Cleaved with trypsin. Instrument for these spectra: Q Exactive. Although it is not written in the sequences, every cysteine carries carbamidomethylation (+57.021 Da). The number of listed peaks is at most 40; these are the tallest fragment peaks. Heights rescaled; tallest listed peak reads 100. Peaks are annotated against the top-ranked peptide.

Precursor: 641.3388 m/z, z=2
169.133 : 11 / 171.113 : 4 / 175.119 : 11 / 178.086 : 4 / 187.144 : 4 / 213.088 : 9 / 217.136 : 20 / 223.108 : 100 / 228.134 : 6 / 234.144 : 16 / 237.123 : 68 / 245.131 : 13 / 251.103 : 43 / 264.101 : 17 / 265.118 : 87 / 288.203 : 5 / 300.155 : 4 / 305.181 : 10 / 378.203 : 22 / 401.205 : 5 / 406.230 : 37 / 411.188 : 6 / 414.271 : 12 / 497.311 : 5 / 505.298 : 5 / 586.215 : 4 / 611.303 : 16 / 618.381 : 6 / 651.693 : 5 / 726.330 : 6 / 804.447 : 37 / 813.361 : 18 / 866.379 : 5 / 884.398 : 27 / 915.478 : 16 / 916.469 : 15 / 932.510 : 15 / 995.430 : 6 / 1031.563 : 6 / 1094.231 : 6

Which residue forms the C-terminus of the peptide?
Lysine (K).

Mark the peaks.
234.144 → y2 +SK
305.181 → y3 +A
406.230 → y4 +T
505.298 → y5 +V
618.381 → y6 +L
804.447 → y8 +GE
932.510 → y9 +Q
1031.563 → y10 +V
251.103 → b2 +SY
915.478 → y9-NH3
223.108 → a2
228.134 → VQ internal
300.155 → GEL internal

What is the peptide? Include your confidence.
SYVQGELVTASK
Confidence: 99%

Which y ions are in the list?
y2, y3, y4, y5, y6, y8, y9 and y10.

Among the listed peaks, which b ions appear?
b2.